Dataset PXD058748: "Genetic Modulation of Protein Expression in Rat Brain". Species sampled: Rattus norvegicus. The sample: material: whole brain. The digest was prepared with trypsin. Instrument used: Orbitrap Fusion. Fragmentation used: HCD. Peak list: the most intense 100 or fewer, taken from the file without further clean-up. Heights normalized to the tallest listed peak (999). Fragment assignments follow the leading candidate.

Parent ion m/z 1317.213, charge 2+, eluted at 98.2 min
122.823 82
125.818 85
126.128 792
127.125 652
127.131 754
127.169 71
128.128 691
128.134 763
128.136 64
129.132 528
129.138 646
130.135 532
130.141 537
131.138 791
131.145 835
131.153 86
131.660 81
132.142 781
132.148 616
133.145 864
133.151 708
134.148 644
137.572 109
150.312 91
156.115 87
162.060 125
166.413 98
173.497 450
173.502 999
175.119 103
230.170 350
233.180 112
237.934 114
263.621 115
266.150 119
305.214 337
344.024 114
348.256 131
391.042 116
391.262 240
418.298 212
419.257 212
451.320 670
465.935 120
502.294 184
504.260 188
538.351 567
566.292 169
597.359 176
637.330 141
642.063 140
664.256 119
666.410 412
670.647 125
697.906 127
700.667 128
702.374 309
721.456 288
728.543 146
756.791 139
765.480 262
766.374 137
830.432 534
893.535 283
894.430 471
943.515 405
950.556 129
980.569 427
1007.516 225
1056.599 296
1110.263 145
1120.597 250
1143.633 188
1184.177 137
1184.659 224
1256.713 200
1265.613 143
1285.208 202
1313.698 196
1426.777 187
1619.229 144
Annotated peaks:
mz,ion
451.320,y1+
538.351,y2+
666.410,y3+
765.480,y4+
893.535,y5+
980.569,y6+
1143.633,y7+
1256.713,y8+
419.257,b1+
566.292,b2+
637.330,b3+
766.374,b4+
894.430,b5+
1007.516,b6+
1120.597,b7+
502.294,b2-CH4SO+
702.374,b4-CH4SO+
830.432,b5-CH4SO+
943.515,b6-CH4SO+
1056.599,b7-CH4SO+
1184.659,b8-CH4SO+
1313.698,b9-CH4SO+
1426.777,b10-CH4SO+
391.262,a1+
1285.208,precursor-CH4SO++
305.214,whole tag
126.128,tag reporter
127.125,tag reporter
127.131,tag reporter
128.128,tag reporter
128.134,tag reporter
128.136,tag reporter
129.132,tag reporter
129.138,tag reporter
130.135,tag reporter
130.141,tag reporter
131.138,tag reporter
131.145,tag reporter
132.142,tag reporter
132.148,tag reporter
133.145,tag reporter
133.151,tag reporter
134.148,tag reporter
Interpretation: (tmtpro)-NM(ox)AEQIIQEIYSQVQSK(tmtpro)
Est. probability: 99%
Elemental formula: C102[13C]14H191N25[15N]4O37S
Calculated mass: 2632.4027 Da
Matched intensity: 75%
Cleavages seen: 15 of 16
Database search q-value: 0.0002